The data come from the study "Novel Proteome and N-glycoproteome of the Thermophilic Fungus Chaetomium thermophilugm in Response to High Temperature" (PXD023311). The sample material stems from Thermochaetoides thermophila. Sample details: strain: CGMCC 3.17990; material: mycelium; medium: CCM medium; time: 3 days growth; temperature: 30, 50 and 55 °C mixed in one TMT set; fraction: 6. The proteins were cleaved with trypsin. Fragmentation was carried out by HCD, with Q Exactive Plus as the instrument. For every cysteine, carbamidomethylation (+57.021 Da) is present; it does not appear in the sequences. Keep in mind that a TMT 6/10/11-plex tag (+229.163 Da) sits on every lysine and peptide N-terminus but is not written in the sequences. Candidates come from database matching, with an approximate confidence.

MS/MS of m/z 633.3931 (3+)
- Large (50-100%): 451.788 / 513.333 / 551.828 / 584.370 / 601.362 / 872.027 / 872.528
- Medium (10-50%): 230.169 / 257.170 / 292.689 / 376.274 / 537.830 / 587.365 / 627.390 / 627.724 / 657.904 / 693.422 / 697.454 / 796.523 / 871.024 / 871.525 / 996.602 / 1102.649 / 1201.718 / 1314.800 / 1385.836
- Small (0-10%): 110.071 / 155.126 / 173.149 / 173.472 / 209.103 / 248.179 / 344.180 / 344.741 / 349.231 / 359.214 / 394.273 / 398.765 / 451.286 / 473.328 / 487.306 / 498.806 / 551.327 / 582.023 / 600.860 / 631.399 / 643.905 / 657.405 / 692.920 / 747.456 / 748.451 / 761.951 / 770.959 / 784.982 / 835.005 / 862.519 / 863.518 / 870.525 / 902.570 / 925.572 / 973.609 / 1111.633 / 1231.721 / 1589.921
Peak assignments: 376.274 [y(1) +K], 513.333 [y(2) +H], 257.170 [y(2)^2], 584.370 [y(3) +A], 292.689 [y(3)^2], 697.454 [y(4) +I], 349.231 [y(4)^2], 796.523 [y(5) +V], 398.765 [y(5)^2], 925.572 [y(6) +E], 996.602 [y(7) +A], 498.806 [y(7)^2], 1111.633 [y(8) +D], 344.741 [b(2)^2 +TK], 394.273 [b(3)^2 +V], 902.570 [b(4) +D], 451.788 [b(4)^2], 973.609 [b(5) +A], 487.306 [b(5)^2], 1102.649 [b(6) +E], 551.828 [b(6)^2], 1201.718 [b(7) +V], 601.362 [b(7)^2], 1314.800 [b(8) +I], 657.904 [b(8)^2], 1385.836 [b(9) +A], 693.422 [b(9)^2], 761.951 [b(10)^2 +H], 627.390 [precursor-18^3], 209.103 [internal AH], 110.071 [imm H], 230.169 [tag ion], 627.724 [precursor-18^3 isotope]
Candidate: TKVDAEVIAHK
P(correct): 0.99
Molecular formula: C77[13C]12H151N18[15N]3O23
Error: -1.6 ppm
Cleavages seen: 9 of 10
Protein: Band 7 domain-containing protein (CTHT_0019930, G0S372)